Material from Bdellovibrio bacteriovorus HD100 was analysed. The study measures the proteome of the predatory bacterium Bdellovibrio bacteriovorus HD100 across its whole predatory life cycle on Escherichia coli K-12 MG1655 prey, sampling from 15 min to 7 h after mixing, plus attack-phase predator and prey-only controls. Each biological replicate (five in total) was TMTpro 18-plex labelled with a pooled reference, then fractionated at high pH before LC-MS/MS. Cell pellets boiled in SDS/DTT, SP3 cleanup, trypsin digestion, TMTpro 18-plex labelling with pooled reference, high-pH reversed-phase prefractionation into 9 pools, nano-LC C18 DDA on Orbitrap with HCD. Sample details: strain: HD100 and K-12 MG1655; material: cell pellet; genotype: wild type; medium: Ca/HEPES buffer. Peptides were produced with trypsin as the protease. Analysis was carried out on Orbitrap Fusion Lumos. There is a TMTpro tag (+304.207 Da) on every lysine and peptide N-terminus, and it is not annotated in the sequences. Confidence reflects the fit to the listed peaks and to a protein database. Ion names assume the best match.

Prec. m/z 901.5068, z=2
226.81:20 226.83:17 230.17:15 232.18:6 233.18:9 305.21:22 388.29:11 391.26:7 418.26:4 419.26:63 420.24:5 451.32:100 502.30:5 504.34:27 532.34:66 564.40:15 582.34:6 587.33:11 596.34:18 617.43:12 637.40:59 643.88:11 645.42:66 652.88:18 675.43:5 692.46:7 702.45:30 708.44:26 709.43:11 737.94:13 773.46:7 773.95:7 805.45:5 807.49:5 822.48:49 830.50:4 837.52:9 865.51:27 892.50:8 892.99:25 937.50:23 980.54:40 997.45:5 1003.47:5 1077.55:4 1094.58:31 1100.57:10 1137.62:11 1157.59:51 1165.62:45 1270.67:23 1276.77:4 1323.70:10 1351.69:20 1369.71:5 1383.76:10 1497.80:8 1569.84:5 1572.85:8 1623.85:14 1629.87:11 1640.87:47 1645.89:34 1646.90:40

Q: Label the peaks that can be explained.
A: 451.32 is y1+ +K; 637.40 is y2+ +W; 708.44 is y3+ +A; 822.48 is y4+ +N; 937.50 is y5+ +D; 1100.57 is y6+ +Y; 1157.59 is y7+ +G; 1270.67 is y8+ +L; 1383.76 is y9+ +L; 419.26 is b1+ +N; 532.34 is b2+ +L; 645.42 is b3+ +L; 702.45 is b4+ +G; 865.51 is b5+ +Y; 980.54 is b6+ +D; 1094.58 is b7+ +N; 1165.62 is b8+ +A; 1351.69 is b9+ +W; 805.45 is y4-NH3+; 1077.55 is b7-NH3+; 391.26 is a1+; 504.34 is a2+; 617.43 is a3+; 837.52 is a5+; 1137.62 is a8+; 1323.70 is a9+; 892.50 is prec-H2O++; 892.99 is prec-NH3++; 305.21 is whole tag

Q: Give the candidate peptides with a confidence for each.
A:
- NLLGYDNAWK (confident)